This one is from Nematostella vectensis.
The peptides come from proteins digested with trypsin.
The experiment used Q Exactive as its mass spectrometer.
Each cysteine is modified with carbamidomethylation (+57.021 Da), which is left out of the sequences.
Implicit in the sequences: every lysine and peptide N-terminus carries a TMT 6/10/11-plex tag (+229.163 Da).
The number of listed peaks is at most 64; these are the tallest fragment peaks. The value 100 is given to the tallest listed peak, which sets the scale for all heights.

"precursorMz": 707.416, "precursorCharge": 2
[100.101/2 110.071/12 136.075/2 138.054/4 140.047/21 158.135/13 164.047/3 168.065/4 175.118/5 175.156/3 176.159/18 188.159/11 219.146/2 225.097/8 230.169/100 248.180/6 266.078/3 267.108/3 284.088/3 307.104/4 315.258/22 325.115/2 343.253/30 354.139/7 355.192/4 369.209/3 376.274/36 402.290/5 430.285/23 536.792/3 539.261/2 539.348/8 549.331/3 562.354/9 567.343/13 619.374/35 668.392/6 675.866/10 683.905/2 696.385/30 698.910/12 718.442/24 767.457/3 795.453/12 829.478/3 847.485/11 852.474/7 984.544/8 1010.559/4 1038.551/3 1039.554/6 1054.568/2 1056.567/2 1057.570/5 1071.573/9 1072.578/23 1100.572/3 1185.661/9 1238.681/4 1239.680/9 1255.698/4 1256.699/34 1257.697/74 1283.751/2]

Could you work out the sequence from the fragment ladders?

Precursor neutral mass is 1412.817 Da (m/z 707.416, charge state 2+).

y-ion series, C-terminus onward, starting at 19.018 (water plus a proton):
y1 376.274: +357.256 = K(+229.16)
y2 562.354: +186.080 = W
y3 619.374: +57.020 = G
y4 718.442: +99.068 = V
y5 847.485: +129.043 = E
y6 984.544: +137.059 = H
y7 1071.573: +87.029 = S
MH+ exceeds the last y ion by 342.25, corresponding to L/I with the terminal +229.16

The b ladder begins at 1.007 (a proton) and is read from the N-terminus:
b1 343.253: +342.246 = L/I with the terminal +229.16
b2 430.285: +87.032 = S
b3 567.343: +137.058 = H
b4 696.385: +129.042 = E
b5 795.453: +99.068 = V
b6 852.474: +57.021 = G
b7 1038.551: +186.077 = W
Mass difference, last b ion to MH+ minus H2O: 357.26 = K(+229.16)

The match is LSHEVGWK (calculated mass 1412.818 Da). Note that the steps do not separate L from I.

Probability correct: 0.99
Labelled peaks: {"230.169": "intact tag", "376.274": "y1", "619.374": "y3", "343.253": "b1", "696.385": "b4", "718.442": "y4", "430.285": "b2", "315.258": "a1", "567.343": "b3", "110.071": "immonium H", "795.453": "b5", "847.485": "y5", "1071.573": "y7", "562.354": "y2", "225.097": "internal SH", "984.544": "y6", "539.348": "a3", "354.139": "internal SHE", "852.474": "b6", "668.392": "a4", "402.290": "a2", "1010.559": "a7", "767.457": "a5", "829.478": "y5-H2O", "267.108": "internal HE", "1038.551": "b7", "549.331": "b3-H2O"}